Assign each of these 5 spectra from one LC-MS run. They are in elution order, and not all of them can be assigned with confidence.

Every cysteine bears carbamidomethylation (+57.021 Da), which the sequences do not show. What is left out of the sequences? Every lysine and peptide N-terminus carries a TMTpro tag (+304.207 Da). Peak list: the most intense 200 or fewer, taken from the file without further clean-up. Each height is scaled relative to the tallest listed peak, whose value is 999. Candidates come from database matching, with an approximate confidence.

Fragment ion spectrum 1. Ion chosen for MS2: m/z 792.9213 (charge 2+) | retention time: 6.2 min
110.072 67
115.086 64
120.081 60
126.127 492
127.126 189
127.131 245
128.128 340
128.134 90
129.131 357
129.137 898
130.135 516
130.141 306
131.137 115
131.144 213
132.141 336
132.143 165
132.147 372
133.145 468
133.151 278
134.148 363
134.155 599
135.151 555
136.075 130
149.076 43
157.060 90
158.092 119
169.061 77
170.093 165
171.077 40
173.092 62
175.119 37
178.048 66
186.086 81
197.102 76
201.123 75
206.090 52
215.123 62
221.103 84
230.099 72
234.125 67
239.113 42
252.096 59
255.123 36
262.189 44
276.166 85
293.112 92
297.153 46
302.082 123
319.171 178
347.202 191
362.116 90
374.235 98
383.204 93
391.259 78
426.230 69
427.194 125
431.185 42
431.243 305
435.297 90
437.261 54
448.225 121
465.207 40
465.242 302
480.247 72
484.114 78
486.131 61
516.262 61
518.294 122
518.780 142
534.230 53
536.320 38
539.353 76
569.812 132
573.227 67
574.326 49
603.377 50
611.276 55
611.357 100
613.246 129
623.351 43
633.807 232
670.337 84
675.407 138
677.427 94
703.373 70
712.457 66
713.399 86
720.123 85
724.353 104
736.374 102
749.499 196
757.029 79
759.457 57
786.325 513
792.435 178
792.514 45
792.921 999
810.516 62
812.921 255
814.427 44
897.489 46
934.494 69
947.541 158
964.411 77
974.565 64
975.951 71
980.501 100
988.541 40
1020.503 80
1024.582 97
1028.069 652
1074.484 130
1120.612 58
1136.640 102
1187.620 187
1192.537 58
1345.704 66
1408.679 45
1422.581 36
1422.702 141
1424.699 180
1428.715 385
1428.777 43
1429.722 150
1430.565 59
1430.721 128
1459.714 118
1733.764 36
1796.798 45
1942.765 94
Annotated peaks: 175.119 is y1 +R | 319.171 is y3 +SG | 611.276 is y5 +YE | 724.353 is y6 +L | 934.494 is y8 +PL | 465.242 is b1 +C | 974.565 is b6 | 158.092 is y1-NH3 | 431.185 is y4-NH3 | 536.320 is a2 | 623.351 is a3 | 792.921 is prec^2 | 136.075 is imm Y | 126.127 is reporter | 127.126 is reporter | 127.131 is reporter | 128.128 is reporter | 128.134 is reporter | 129.131 is reporter | 129.137 is reporter | 130.135 is reporter | 130.141 is reporter | 131.137 is reporter | 131.144 is reporter | 132.141 is reporter | 132.143 is reporter | 132.147 is reporter | 133.145 is reporter | 133.151 is reporter | 134.148 is reporter | 134.155 is reporter | 135.151 is reporter
Best candidate: CVSPLLYESGR, probability 75%

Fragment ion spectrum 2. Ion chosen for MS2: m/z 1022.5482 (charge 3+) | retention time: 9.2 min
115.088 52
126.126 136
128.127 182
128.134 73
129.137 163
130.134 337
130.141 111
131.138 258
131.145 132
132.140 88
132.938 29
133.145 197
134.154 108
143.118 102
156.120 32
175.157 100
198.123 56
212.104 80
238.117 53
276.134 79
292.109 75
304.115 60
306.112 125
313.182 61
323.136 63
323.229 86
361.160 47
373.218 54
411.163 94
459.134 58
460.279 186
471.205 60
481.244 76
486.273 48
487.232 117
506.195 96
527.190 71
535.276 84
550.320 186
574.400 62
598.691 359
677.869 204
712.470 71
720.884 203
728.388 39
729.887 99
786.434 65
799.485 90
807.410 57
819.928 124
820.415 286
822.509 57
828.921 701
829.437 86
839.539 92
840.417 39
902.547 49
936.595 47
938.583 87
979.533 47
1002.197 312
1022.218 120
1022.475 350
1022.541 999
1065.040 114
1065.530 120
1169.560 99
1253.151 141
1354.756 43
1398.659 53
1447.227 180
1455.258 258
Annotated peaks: 839.539 is y4 | 936.595 is y5 +P | 574.400 is b2 +IR | 720.884 is b10^2 | 828.921 is b12^2 +DT | 1065.040 is b16^2 | 822.509 is y4-NH3 | 460.279 is y5-NH3^2 | 819.928 is b12-H2O^2 | 820.415 is b12-NH3^2 | 1022.218 is prec^3 | 304.115 is int TSD | 471.205 is int MQNP | 486.273 is int PQFI | 487.232 is int NPQF | 126.126 is reporter | 128.127 is reporter | 128.134 is reporter | 129.137 is reporter | 130.134 is reporter | 130.141 is reporter | 131.138 is reporter | 131.145 is reporter | 132.140 is reporter | 133.145 is reporter | 134.154 is reporter
Best candidate: IRGESELYTSDTVMQNPQFIK via the M+1 peak, probability 40%

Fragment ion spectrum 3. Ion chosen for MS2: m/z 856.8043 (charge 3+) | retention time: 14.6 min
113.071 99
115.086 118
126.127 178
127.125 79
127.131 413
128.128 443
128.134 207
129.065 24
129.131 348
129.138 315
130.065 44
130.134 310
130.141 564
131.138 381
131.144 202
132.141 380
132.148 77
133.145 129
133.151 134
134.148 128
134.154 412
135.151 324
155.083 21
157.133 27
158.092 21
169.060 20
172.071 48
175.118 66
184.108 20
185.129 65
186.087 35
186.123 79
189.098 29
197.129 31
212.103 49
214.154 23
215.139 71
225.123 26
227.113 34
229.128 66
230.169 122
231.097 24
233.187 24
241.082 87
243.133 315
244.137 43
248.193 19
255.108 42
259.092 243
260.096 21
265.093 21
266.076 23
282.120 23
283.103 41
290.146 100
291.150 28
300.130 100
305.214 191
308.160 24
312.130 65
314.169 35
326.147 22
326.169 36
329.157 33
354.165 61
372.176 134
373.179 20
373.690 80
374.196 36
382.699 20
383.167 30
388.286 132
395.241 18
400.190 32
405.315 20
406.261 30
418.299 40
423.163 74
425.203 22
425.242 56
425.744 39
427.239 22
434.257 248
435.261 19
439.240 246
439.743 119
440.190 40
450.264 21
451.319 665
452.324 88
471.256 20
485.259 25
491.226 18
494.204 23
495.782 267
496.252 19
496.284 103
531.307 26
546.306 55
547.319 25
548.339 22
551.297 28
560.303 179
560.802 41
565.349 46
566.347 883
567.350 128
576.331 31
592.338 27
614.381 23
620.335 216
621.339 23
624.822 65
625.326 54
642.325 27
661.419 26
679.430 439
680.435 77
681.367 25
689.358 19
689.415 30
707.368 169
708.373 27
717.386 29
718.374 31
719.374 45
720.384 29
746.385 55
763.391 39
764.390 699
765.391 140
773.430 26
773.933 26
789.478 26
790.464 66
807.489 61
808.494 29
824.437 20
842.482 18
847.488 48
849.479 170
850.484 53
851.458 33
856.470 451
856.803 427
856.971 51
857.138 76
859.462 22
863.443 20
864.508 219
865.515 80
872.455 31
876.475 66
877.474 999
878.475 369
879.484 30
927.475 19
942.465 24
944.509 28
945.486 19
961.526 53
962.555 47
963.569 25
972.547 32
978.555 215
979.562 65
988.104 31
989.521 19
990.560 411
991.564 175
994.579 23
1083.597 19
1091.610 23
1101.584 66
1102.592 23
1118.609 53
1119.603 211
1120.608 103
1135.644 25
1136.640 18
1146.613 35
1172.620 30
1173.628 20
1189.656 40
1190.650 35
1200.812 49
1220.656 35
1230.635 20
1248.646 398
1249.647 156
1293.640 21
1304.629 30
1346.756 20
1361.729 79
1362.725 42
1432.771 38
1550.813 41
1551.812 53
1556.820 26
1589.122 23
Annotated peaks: 451.319 is y1 +K | 566.347 is y2 +D | 679.430 is y3 +I | 807.489 is y4 +Q | 864.508 is y5 +G | 1135.644 is y7 +RN[+0.9840] | 434.257 is b1 +E | 620.335 is b2 +W | 707.368 is b3 +S | 764.390 is b4 +G | 877.474 is b5 +L | 990.560 is b6 +L | 1119.603 is b7 +E | 1248.646 is b8 +E | 1361.729 is b9 +L | 1432.771 is b10 +A | 548.339 is y2-H2O | 661.419 is y3-H2O | 789.478 is y4-H2O | 790.464 is y4-NH3 | 395.241 is y4-H2O^2 | 847.488 is y5-NH3 | 961.526 is y6-H2O | 1118.609 is y7-NH3 | 1189.656 is y8-NH3 | 689.358 is b3-H2O | 746.385 is b4-H2O | 859.462 is b5-H2O | 972.547 is b6-H2O | 1101.584 is b7-H2O | 1230.635 is b8-H2O | 872.455 is b13-NH3^2 | 406.261 is a1 | 592.338 is a2 | 849.479 is a5 | 1091.610 is a7 | 1220.656 is a8 | 856.470 is prec^3 | 157.133 is int LA-CO | 158.092 is int GQ-CO | 185.129 is int LA | 186.087 is int GQ | 215.139 is int LE-CO | 225.123 is int LE-H2O | 231.097 is int EE-CO | 241.082 is int EE-H2O | 243.133 is int LE | 259.092 is int EE | 314.169 is int ELA | 329.157 is int RN[+0.9840]G | 354.165 is int LEE-H2O | 372.176 is int LEE | 485.259 is int LLEE | 305.214 is whole tag | 126.127 is reporter | 127.125 is reporter | 127.131 is reporter | 128.128 is reporter | 128.134 is reporter | 129.131 is reporter | 129.138 is reporter | 130.134 is reporter | 130.141 is reporter | 131.138 is reporter | 131.144 is reporter | 132.141 is reporter | 132.148 is reporter | 133.145 is reporter | 133.151 is reporter | 134.148 is reporter | 134.154 is reporter | 135.151 is reporter | 244.137 is int LE iso1 | 260.096 is int EE iso1 | 373.179 is int LEE iso1 | 435.261 is b1 iso1 | 452.324 is y1 iso1 | 567.350 is y2 iso1 | 621.339 is b2 iso1 | 680.435 is y3 iso1 | 708.373 is b3 iso1 | 765.391 is b4 iso1 | 808.494 is y4 iso1 | 850.484 is a5 iso1 | 856.803 is prec^3 iso1 | 857.138 is prec^3 iso2 | 865.515 is y5 iso1 | 878.475 is b5 iso1 | 879.484 is b5 iso2 | 991.564 is b6 iso1 | 1102.592 is b7-H2O iso1 | 1120.608 is b7 iso1 | 1136.640 is y7 iso1 | 1190.650 is y8-NH3 iso1 | 1249.647 is b8 iso1 | 1362.725 is b9 iso1
Best candidate: EWSGLLEELARN[+0.9840]GQIDK via the M+1 peak, probability 90%
Order not fixed by the main ion series: R11-N12

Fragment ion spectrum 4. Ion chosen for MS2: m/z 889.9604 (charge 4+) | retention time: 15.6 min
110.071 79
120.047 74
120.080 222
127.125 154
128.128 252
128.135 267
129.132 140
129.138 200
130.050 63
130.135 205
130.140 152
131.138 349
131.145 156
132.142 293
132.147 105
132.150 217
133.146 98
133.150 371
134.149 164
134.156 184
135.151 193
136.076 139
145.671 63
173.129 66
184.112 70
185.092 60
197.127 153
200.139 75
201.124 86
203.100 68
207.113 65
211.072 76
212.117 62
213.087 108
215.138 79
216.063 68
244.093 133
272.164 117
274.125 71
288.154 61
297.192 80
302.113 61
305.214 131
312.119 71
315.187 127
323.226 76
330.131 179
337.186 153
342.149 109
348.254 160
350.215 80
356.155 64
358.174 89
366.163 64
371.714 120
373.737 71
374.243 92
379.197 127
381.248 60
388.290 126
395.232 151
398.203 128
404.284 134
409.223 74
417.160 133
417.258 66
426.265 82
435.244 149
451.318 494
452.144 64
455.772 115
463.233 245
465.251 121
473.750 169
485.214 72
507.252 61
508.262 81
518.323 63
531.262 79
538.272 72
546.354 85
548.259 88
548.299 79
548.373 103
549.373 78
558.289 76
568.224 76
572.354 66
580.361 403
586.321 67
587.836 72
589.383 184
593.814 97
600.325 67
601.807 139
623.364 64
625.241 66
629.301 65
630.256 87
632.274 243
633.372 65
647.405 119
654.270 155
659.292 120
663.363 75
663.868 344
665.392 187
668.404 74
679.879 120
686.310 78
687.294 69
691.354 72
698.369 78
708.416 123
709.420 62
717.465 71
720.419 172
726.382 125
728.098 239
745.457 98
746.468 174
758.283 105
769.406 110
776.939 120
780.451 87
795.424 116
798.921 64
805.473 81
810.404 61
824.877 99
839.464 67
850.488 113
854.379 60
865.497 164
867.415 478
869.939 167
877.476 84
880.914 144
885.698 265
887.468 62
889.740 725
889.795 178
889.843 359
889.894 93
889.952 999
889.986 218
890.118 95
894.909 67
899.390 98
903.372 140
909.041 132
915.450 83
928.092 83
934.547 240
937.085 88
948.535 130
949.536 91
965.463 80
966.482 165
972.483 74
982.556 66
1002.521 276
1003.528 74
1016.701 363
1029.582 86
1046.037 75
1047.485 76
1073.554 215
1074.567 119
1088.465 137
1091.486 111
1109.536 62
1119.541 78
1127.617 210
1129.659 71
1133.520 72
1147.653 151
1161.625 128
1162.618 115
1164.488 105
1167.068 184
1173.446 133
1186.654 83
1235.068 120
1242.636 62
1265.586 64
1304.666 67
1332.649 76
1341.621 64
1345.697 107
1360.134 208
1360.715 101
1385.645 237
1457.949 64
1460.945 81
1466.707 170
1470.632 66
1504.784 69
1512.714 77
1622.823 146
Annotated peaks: 451.318 is y1 +K | 580.361 is y2 +E | 839.464 is y4 +CV | 1002.521 is y5 +Y | 1073.554 is y6 +A | 546.354 is b3 +AGL | 647.405 is b4 +T | 746.468 is b5 +V | 948.535 is b7 +SD | 880.914 is y13-NH3^2 | 1029.582 is b8-H2O | 348.254 is a1 | 120.080 is imm F | 136.076 is imm Y | 305.214 is whole tag | 127.125 is reporter | 128.128 is reporter | 128.135 is reporter | 129.132 is reporter | 129.138 is reporter | 130.135 is reporter | 130.140 is reporter | 131.138 is reporter | 131.145 is reporter | 132.142 is reporter | 132.147 is reporter | 132.150 is reporter | 133.146 is reporter | 133.150 is reporter | 134.149 is reporter | 134.156 is reporter | 135.151 is reporter | 949.536 is b7 iso1 | 1003.528 is y5 iso1 | 1074.567 is y6 iso1
Best candidate: AGLTVSDVDIFEINEAFASQAAYCVEK via the M+1 peak, probability 90%
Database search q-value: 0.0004 | Order not fixed by the main ion series: A1-L3, S6-D7, V8-A21, C24-V25

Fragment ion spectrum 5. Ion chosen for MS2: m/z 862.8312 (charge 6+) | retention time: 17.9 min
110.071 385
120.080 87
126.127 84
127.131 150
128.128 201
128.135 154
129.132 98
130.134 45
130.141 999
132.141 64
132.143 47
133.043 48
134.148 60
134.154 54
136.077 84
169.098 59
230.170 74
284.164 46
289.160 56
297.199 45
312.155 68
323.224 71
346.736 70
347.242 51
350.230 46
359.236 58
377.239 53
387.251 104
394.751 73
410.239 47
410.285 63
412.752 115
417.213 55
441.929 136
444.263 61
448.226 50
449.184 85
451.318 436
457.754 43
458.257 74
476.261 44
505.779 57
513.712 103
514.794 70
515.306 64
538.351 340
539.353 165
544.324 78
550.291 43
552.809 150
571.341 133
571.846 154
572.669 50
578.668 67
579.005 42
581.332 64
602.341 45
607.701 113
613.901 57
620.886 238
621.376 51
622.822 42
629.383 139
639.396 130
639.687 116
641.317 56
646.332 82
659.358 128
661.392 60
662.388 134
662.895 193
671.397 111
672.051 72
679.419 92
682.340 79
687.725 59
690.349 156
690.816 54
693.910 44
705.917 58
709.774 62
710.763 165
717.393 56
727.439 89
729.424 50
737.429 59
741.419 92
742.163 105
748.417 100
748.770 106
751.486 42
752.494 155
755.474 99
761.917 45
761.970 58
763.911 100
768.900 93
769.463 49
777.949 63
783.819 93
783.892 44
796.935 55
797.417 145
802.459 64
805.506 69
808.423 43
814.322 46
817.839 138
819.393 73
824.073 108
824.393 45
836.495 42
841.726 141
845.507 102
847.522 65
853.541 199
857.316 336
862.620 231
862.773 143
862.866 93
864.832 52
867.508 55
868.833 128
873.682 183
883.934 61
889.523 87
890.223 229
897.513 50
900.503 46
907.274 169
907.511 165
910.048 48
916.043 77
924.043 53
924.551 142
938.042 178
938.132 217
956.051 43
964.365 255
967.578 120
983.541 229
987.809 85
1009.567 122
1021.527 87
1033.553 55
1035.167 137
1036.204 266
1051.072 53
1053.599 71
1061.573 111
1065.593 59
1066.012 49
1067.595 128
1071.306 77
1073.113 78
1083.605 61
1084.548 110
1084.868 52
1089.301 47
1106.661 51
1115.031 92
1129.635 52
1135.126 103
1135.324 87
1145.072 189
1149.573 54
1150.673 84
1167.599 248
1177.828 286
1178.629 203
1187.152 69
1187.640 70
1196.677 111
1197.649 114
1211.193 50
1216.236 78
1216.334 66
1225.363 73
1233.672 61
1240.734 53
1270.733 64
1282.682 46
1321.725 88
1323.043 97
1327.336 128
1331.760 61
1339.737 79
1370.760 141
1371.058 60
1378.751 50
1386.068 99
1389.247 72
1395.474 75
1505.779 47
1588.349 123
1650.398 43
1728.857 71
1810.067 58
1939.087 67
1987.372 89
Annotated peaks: 451.318 is y1 +K | 538.351 is y2 +S | 639.396 is y3 +T | 752.494 is y4 +L | 755.474 is b4 | 458.257 is b5^2 +C | 514.794 is b6^2 +L | 571.341 is b7^2 +L | 1240.734 is b8 +V | 620.886 is b8^2 | 671.397 is b9^2 +T | 867.508 is b13^2 | 578.668 is b13^3 | 924.043 is b14^2 +L | 1196.677 is b19^2 | 1061.573 is b27^3 | 662.388 is b9-H2O^2 | 110.071 is imm H | 120.080 is imm F | 133.043 is imm C(cam) | 126.127 is reporter | 127.131 is reporter | 128.128 is reporter | 128.135 is reporter | 129.132 is reporter | 130.134 is reporter | 130.141 is reporter | 132.141 is reporter | 132.143 is reporter | 134.148 is reporter | 134.154 is reporter | 539.353 is y2 iso1 | 571.846 is b7^2 iso1 | 579.005 is b13^3 iso1 | 662.895 is b9-H2O^2 iso1 | 924.551 is b14^2 iso1
Best candidate: LLSHCLLVTLAAHLPAEFTPAVHASLDKFLASVSTVLTSK via the M+1 peak, probability 90%
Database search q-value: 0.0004 | Order not fixed by the main ion series: L1-H4, L10-H13, P15-T19, P20-D27, K28-V36

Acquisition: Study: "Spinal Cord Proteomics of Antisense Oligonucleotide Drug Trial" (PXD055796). Derived from Homo sapiens. Recorded for this sample: run type: fraction series; material: spinal cord tissue; extract: high-pH reversed-phase peptide fraction; fraction: 87. Digestion protease: trypsin. Spectra from Orbitrap Astral, fragmentation method HCD.